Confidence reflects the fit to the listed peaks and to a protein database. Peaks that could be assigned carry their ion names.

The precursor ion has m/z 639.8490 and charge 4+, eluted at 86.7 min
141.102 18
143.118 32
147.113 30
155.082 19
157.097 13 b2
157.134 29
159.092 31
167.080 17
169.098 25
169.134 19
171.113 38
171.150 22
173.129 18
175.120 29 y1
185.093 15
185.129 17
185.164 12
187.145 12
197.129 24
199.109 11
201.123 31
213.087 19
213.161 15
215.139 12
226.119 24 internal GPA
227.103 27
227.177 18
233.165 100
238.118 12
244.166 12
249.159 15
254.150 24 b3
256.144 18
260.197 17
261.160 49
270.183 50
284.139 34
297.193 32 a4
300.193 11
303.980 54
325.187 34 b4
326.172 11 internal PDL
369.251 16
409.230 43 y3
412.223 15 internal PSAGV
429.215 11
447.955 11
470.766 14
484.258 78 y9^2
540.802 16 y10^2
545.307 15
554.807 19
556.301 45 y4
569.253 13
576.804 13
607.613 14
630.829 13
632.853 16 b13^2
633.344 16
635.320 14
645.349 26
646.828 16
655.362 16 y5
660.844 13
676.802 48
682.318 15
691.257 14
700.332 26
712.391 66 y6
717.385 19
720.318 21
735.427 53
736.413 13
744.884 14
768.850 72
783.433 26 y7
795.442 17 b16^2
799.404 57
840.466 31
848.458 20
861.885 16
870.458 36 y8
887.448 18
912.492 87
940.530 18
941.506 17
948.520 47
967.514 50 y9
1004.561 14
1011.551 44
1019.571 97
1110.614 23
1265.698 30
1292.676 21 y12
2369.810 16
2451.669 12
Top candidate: VGPAPEPALHPVVPDLPSAGVFPHR (confidence 0.99)
Precursor error: +0.8 ppm | Cleavages seen: 13 of 24 | Neutral mass: 2555.367 Da | Order not shown by the fragments: V1-G2, P5-V13, P14-D15, P23-H24

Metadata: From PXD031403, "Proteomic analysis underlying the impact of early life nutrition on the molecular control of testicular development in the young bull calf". This sample is of Bos taurus origin. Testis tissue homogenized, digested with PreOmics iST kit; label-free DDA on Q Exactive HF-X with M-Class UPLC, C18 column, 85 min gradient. The sample: material: testes parenchyma. Enzyme used for proteolysis: trypsin. Precursors were fragmented using HCD.